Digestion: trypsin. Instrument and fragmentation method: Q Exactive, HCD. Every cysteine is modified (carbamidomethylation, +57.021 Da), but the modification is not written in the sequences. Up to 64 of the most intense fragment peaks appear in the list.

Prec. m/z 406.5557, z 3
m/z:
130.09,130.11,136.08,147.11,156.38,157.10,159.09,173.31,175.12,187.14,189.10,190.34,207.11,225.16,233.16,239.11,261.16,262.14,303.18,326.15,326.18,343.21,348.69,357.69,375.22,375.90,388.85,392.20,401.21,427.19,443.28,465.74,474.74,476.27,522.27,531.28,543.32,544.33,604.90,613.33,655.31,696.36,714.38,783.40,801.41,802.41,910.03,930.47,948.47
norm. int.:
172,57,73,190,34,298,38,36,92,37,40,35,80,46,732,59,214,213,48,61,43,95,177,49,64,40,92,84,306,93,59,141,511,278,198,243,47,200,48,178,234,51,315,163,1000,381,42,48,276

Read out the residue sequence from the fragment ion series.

The 3+ precursor at m/z 406.5557 corresponds to a neutral mass of 1216.645 Da.

y-ion ladder, read starting at the C-terminus, from H2O plus a proton (19.018):
y1 147.11: +128.09 = K
y2 262.14: +115.03 = D
y3 375.22: +113.08 = L/I
y4 476.27: +101.05 = T
y5 613.33: +137.06 = H
y6 714.38: +101.05 = T
y7 801.41: +87.03 = S
y8 948.47: +147.06 = F
From the last y ion to the intact peptide (MH+): 269.18 = a gap that could be L/I + R

Sequence with mass gaps: {269.18}FSTHTLDK. I and L are not distinguished.

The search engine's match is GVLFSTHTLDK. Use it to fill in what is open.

The gap of 269.18 is GVL, calculated 269.174.
Peptide mass: 1216.645 Da (calculated).

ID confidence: 0.99
Peak annotations:
ion	m/z
y7	801.41
internal LF-28	233.16
y8^2+	474.74
y6	714.38
y7^2+	401.21
b2	157.10
y4	476.27
y8	948.47
y9^2+	531.28
internal LF	261.16
y2	262.14
y1	147.11
y5	613.33
y6-18^2+	348.69
y1-17	130.09
y7-18	783.40
y8-18^2+	465.74
internal STHT	427.19
y7-18^2+	392.20
y3	375.22
internal STH	326.15
internal TH	239.11
y6-18	696.36
y6^2+	357.69
y8-18	930.47